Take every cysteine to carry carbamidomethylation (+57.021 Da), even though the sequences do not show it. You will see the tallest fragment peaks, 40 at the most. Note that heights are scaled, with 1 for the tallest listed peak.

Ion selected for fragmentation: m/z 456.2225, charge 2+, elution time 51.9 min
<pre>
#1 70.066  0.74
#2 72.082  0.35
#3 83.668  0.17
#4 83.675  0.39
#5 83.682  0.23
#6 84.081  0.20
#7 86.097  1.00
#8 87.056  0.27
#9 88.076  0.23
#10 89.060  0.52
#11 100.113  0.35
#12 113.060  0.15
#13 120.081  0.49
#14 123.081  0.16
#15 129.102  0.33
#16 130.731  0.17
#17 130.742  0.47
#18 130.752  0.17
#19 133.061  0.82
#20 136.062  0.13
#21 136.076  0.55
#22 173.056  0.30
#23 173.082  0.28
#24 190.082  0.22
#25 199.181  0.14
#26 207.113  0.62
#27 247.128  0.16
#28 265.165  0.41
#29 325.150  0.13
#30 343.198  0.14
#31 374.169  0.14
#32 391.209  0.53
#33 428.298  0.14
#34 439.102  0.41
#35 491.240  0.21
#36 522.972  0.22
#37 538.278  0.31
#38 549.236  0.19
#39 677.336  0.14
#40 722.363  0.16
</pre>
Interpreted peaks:
133.061	y1
190.082	y2
374.169	y4
677.336	y6
391.209	b3
538.278	b4
722.363	b6
173.056	y2-NH3
207.113	a2
70.066	P immonium
87.056	N immonium
120.081	F immonium
Top hit: SFRFPSGN (near certain)
Elemental formula: C41H58N12O12 | Calculated mass: 910.4297 Da | Error: +0.8 ppm | Bond coverage: 5 of 7 | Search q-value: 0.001 | Protein: Transitional endoplasmic reticulum ATPase (VCP, P55072) | Taxon: Homo sapiens | Measured neutral mass: 910.430 Da

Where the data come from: organism=Homo sapiens. Sample details: strain: Fibro-iPSC; material: cells; treatment: untreated; extract: MHC class I immunoprecipitation (W6/32). The experiment did not involve protease digestion of the sample. Mass spectrometer: Q Exactive HF.